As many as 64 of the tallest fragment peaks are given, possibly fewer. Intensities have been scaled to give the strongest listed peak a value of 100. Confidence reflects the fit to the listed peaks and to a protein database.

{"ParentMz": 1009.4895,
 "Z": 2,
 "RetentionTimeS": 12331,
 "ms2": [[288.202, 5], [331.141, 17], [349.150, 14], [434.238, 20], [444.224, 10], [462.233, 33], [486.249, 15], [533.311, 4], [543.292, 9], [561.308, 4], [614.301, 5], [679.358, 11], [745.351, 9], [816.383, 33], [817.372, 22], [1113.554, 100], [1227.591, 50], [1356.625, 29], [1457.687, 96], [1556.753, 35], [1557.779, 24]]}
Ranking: {"GGSFLVTENPTVAMQHMAK": "firm"}
PTMs: none; Elemental formula: C87H140N24O27S2; Error: -5.8 ppm; Explained intensity: 89%; Backbone bonds with an ion: 10 of 18; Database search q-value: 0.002; Source protein: Probable malate:quinone oxidoreductase 2 (mqo2, Q88NF9); Position in protein: 272-290; Taxon: Pseudomonas putida; Observed mass: 2016.964 Da; Specificity: one end was not made by the enzyme
Identified fragments:
ion	m/z
y(4)	486.25
y(5)	614.30
y(6)	745.35
y(7)	816.38
y(10)	1113.55
y(11)	1227.59
y(12)	1356.63
y(13)	1457.69
y(14)	1556.75
b(4)	349.15
b(5)	462.23
b(6)	561.31
b(4)-18	331.14
b(5)-18	444.22
b(6)-18	543.29
a(5)	434.24
a(6)	533.31

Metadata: organism=Pseudomonas putida KT2440. Conditions of this sample: strain: PaW85 (KT2440 isogenic); material: whole cells; genotype: truA deletion; medium: M9 glucose + casamino acids; time: mid-log phase. enzyme=trypsin. Source instrument: LTQ Orbitrap XL.